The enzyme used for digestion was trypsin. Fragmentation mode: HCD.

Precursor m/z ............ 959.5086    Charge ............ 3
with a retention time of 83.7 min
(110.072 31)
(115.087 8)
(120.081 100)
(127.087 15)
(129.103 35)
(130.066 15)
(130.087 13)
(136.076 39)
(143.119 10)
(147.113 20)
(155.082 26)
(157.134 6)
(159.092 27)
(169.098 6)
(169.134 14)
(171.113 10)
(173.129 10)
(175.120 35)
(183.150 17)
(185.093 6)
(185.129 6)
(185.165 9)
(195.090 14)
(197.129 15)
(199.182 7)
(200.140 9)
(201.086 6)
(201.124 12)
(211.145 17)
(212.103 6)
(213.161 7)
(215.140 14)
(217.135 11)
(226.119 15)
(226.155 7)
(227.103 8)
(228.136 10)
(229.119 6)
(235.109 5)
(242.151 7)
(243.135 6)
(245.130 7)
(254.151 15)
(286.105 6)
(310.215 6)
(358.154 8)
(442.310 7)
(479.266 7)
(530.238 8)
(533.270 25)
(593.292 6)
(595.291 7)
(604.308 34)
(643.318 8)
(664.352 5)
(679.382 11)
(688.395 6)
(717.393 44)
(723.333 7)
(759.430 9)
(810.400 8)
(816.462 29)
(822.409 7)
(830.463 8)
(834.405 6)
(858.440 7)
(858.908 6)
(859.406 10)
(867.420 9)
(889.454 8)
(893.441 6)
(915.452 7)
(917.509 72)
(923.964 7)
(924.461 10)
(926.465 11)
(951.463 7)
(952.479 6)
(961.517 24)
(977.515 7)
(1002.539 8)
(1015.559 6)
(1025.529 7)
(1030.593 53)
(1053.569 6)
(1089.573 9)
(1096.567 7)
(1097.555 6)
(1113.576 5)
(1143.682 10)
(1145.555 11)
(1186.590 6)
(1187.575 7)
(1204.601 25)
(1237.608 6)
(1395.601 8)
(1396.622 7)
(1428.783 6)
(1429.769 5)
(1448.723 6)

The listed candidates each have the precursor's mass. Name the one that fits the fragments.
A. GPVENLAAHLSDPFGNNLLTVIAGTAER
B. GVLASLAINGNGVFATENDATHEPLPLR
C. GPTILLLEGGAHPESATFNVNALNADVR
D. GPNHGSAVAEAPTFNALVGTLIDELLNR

A, i.e. GPVENLAAHLSDPFGNNLLTVIAGTAER. Matched b and y ions stand at 19 for A, 1 for B, 2 for C and 4 for D.

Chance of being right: 0.90
Fragment ions:
* 110.072 = immonium H
* 120.081 = immonium F
* 127.087 = a2
* 155.082 = b2
* 157.134 = internal LA-CO
* 169.134 = internal PV-CO
* 173.129 = internal LS-CO
* 175.120 = y1
* 185.129 = internal LA
* 185.165 = internal VI-CO
* 197.129 = internal PV
* 200.140 = internal NL-CO
* 201.086 = internal AE
* 201.124 = internal LS
* 213.161 = internal VI
* 215.140 = internal LT
* 217.135 = internal PF-CO
* 226.155 = a3
* 228.136 = internal NL
* 229.119 = internal VE
* 242.151 = internal IAG
* 245.130 = internal PF
* 254.151 = b3
* 530.238 = internal PFGNN
* 533.270 = y5
* 593.292 = b6-NH3
* 604.308 = y6
* 643.318 = internal PFGNNL
* 717.393 = y7
* 810.400 = b16++
* 816.462 = y8
* 858.908 = b17-NH3++
* 859.406 = b17-NH3++ 13C
* 867.420 = b17++
* 889.454 = b9
* 915.452 = b18-NH3++
* 917.509 = y9
* 923.964 = b18++
* 924.461 = b18++ 13C
* 1002.539 = b10
* 1030.593 = y10
* 1089.573 = b11
* 1143.682 = y11
* 1186.590 = b12-H2O
* 1187.575 = b12-NH3
* 1204.601 = b12
* 1428.783 = y14
* 1448.723 = b14